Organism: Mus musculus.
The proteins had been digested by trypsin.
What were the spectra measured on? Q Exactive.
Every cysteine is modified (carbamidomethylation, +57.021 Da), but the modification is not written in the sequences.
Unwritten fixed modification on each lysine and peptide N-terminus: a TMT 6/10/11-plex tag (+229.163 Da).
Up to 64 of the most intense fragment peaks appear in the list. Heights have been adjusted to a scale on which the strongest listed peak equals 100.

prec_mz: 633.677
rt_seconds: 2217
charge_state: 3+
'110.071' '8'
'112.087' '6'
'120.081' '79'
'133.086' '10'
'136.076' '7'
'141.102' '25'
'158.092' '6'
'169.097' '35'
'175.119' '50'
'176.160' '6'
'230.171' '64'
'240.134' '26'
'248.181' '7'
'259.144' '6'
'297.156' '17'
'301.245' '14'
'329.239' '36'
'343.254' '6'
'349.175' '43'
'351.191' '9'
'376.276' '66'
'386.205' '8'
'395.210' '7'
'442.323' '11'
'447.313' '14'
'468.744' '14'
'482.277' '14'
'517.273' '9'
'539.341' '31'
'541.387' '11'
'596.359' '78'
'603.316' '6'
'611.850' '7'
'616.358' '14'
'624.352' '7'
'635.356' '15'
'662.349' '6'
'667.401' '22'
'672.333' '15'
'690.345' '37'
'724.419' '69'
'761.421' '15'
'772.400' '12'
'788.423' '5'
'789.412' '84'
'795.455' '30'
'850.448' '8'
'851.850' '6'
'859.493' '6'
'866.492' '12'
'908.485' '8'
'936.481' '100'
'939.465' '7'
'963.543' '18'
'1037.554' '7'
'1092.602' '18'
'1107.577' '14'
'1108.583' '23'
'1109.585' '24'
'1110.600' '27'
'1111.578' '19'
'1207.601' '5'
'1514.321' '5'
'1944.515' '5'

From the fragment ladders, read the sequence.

Since the precursor at m/z 633.677 has charge 3+, its neutral mass is 1898.009 Da.

y-ion ladder, read starting at the C-terminus, from H2O plus a proton (19.018):
y1 376.276: +357.258 = K(+229.16)
y2 539.341: +163.065 = Y
y3 596.359: +57.018 = G
y4 667.401: +71.042 = A
y5 724.419: +57.018 = G
y6 795.455: +71.036 = A
y7 866.492: +71.037 = A
y8 963.543: +97.051 = P
Remainder from the last y ion to MH+: 935.47 = a gap, left open

Stepping through the b ions from the N-terminus, beginning from a proton (1.007):
b1 329.239: +328.232 = V with the terminal +229.16
b? 603.316: +274.077 = possibly C(+57.02) + N
b? 690.345: +87.029 = S
b? 789.412: +99.067 = V
b? 936.481: +147.069 = F

Result: V(274.077 Da)SVFPAAGAGYK, incomplete where a mass is shown.

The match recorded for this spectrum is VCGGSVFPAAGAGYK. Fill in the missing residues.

- C[+57.0215]GG: calculated 274.074, observed 274.077
Peptide mass: 1898.013 Da (calculated).

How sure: 99%
Peaks accounted for:
120.081: imm(F)
136.076: imm(Y)
141.102: int(PA-CO)
169.097: int(PA)
230.171: intact tag
240.134: int(PAA)
297.156: int(PAAG)
301.245: a1
329.239: b1
376.276: y1
482.277: y8++
539.341: y2
596.359: y3
603.316: b4
662.349: a5
667.401: y4
672.333: b5-H2O
690.345: b5
724.419: y5
761.421: a6
789.412: b6
795.455: y6
866.492: y7
908.485: a7
936.481: b7
963.543: y8